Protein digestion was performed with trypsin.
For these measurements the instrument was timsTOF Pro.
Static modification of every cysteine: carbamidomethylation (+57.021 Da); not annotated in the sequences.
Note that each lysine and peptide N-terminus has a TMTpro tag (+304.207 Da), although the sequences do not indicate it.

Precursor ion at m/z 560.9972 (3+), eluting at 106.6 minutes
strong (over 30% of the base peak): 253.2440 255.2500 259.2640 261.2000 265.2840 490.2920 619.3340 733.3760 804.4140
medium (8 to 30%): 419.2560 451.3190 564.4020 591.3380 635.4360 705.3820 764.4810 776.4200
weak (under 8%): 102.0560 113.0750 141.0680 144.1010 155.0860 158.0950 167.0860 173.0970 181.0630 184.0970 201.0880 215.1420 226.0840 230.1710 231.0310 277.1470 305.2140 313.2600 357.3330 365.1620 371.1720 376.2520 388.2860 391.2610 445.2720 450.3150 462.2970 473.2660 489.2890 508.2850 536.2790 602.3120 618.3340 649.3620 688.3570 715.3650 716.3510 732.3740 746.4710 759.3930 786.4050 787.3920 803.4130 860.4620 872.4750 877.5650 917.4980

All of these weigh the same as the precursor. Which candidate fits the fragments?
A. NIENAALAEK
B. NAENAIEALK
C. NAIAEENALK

Select B (NAENAIEALK).

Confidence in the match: secure, 99%
Fragment annotation: immonium E at 102.0560, tag ion at 305.2140, a1 at 391.2610, b1 at 419.2560, y1 at 451.3190, a2 at 462.2970, b2-NH3 at 473.2660, b2 at 490.2920, y2 at 564.4020, a3 at 591.3380, b3-NH3 at 602.3120, b3 at 619.3340, y3 at 635.4360, a4 at 705.3820, b4-H2O at 715.3650, b4-NH3 at 716.3510, b4 at 733.3760, y4-H2O at 746.4710, y4 at 764.4810, a5 at 776.4200, b5-H2O at 786.4050, b5-NH3 at 787.3920, b5 at 804.4140, y5 at 877.5650, b6 at 917.4980